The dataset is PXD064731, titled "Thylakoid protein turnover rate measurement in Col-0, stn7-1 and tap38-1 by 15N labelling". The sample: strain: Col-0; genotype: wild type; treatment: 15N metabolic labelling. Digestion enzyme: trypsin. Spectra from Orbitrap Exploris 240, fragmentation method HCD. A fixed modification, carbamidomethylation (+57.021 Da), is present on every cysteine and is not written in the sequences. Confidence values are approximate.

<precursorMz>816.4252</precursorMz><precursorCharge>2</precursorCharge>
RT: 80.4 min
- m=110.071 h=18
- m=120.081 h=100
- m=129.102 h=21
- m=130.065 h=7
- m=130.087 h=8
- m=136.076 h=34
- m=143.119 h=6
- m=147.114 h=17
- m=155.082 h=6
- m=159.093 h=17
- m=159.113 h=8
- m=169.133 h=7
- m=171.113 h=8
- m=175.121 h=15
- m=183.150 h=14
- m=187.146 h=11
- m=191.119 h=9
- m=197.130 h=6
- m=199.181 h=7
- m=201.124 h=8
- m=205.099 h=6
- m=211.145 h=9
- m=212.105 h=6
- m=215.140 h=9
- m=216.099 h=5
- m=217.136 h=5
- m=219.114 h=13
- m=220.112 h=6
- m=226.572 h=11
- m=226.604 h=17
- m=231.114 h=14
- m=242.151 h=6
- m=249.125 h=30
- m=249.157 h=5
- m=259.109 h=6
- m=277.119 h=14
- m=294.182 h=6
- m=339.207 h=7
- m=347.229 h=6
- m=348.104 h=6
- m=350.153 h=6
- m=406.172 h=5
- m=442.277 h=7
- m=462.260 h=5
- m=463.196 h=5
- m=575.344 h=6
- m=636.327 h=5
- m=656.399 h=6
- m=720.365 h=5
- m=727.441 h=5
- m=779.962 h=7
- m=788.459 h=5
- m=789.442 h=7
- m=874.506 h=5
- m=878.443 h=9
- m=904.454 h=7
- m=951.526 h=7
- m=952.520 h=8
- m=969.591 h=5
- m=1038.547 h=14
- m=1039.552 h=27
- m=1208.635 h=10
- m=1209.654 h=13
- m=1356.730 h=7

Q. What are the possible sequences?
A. EFFGLSYNVLDSLK
Conf.: 0.99

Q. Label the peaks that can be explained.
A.
147.114: y1
347.229: y3
462.260: y4
575.344: y5
788.459: y7
951.526: y8
1038.547: y9
1208.635: y11
277.119: b2
129.102: y1-18
130.087: y1-17
656.399: y6-18
259.109: b2-18
406.172: b3-18
463.196: b4-18
249.125: a2
120.081: F immonium
136.076: Y immonium

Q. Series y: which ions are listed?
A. y1, y3, y4, y5, y7, y8, y9 and y11.